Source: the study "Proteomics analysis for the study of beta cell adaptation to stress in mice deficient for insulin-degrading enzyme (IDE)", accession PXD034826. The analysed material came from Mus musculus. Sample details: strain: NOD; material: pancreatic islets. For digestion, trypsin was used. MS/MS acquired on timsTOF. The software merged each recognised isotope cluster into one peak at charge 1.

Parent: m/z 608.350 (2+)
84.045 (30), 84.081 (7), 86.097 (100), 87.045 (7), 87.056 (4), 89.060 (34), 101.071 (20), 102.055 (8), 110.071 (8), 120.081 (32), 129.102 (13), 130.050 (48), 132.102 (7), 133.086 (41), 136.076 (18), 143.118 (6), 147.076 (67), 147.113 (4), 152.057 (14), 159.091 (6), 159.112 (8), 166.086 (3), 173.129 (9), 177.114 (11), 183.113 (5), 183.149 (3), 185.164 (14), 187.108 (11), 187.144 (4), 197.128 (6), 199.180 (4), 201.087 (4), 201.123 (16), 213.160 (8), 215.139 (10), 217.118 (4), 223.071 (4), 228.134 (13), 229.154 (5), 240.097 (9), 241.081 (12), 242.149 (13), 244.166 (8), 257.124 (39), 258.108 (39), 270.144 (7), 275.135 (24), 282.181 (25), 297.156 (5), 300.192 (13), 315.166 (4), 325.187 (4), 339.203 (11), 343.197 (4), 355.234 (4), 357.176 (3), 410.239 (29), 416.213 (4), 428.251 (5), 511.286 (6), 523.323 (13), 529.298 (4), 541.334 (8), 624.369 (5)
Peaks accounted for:
ion	m/z
y1 +Q	147.08
y2 +Q	275.14
b2 +LS	201.12
b3 +V	300.19
b6 +LGA	541.33
y1-17	130.05
y2-18	257.12
y2-17	258.11
y3-17	357.18
b2-18	183.11
b3-18	282.18
b6-18	523.32
a2	173.13
int(SV-28)	159.11
int(VL-28)	185.16
int(SV)	187.11
int(IT-28)	187.14
int(IT-18)	197.13
int(VL)	213.16
int(IT)	215.14
int(VQ)	228.13
int(LGA)	242.15
int(SVQ-18)	297.16
int(SVQ)	315.17
int(GAIT)	343.20
int(LGAI)	355.23
int(TSVQ)	416.21
Imm-Q-17	84.05
Imm-L/I	86.10
Imm-Q	101.07
Hits:
#1 LSVLGAITSVQQ, probability 80%
#2 anything else, probability 20%
Precursor neutral mass: 1214.685 Da